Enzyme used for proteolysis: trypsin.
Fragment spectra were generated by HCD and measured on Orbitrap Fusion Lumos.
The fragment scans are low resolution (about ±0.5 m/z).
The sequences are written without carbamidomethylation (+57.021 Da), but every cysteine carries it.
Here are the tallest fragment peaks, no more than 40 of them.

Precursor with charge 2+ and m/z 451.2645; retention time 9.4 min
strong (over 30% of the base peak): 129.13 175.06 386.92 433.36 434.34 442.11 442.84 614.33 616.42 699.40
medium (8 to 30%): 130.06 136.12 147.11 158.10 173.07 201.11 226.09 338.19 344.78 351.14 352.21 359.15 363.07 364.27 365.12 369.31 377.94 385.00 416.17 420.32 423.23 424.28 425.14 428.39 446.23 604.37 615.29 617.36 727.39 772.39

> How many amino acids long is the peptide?
The peptide is 8 residues long.

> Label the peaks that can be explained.
* 175.06 = y1
* 359.15 = y3
* 446.23 = y4
* 616.42 = y6
* 772.39 = y7
* 386.92 = y7++
* 614.33 = b6
* 727.39 = b7
* 158.10 = y1-NH3
* 442.11 = precursor-H2O++
* 615.29 = b6 isotope
* 617.36 = y6 isotope

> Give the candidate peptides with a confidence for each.
ERGLSAIR
Conf.: confident, 99%

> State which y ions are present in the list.
y1, y3, y4, y6 and y7.

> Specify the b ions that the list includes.
b6 and b7.

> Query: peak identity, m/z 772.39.
The ion observed at m/z 772.39 is y7. It represents the last 7 residues (RGLSAIR), charge 1+.